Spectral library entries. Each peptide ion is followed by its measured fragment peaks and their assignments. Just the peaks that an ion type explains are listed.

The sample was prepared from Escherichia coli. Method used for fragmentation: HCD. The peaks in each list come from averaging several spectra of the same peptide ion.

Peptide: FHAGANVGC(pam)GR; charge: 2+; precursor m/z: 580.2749
110.072: 43% (H immonium)
112.087: 3% (R-17 immonium)
120.081: 25% (F immonium)
157.108: 1% (y1-18)
158.092: 5% (y1-17)
175.119: 11% (y1)
181.109: 6% (int. HA-28)
186.087: 2% (int. AN)
200.103: 1% (int. AGA)
209.104: 14% (int. HA)
215.114: 2% (y2-17)
232.140: 4% (y2)
243.109: 3% (int. GAN)
257.140: 26% (a2)
266.124: 1% (int. HAG)
285.134: 92% (b2)
314.146: 2% (int. AGAN)
337.162: 1% (int. HAGA)
338.161: 4% (b3-18)
356.171: 19% (b3)
389.160: 3% (y3-17)
446.181: 4% (y4-17)
456.236: 1% (a5)
463.207: 8% (y4)
484.230: 2% (b5)
506.741: 23% (y10(2+))
562.278: 5% (y5)
659.292: 2% (y6-17)
676.319: 9% (y6)
747.356: 7% (y7)
787.351: 2% (y8-17)
804.378: 51% (y8)
858.390: 4% (y9-17)
875.414: 100% (y9)
Confidence in the match: secure, 99%

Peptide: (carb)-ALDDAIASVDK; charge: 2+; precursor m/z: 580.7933
115.050: 57% (b1)
129.102: 27% (y1-18)
130.086: 24% (y1-17)
147.113: 48% (y1)
157.133: 80% (int. AI-28)
159.077: 9% (int. AS)
159.113: 10% (int. SV-28)
185.128: 43% (int. AI)
187.108: 8% (int. SV)
200.139: 12% (a2)
201.124: 15% (int. LD-28)
229.118: 26% (int. LD)
231.061: 9% (int. DD)
244.130: 8% (y2-18)
262.140: 57% (y2)
272.160: 5% (int. IAS)
300.155: 29% (int. DAI)
302.099: 32% (int. DDA)
343.161: 8% (b3)
344.145: 42% (int. LDD)
361.208: 25% (y3)
371.192: 5% (int. DAIA)
373.174: 8% (int. ASVD)
415.182: 46% (int. LDDA)
448.240: 64% (y4)
501.269: 8% (y5-18)
519.277: 91% (y5)
529.224: 23% (b5)
632.361: 48% (y6)
703.398: 41% (y7)
818.424: 58% (y8)
915.444: 9% (y9-18)
933.452: 100% (y9)
1046.536: 24% (y10)
Confidence in the match: secure, 99%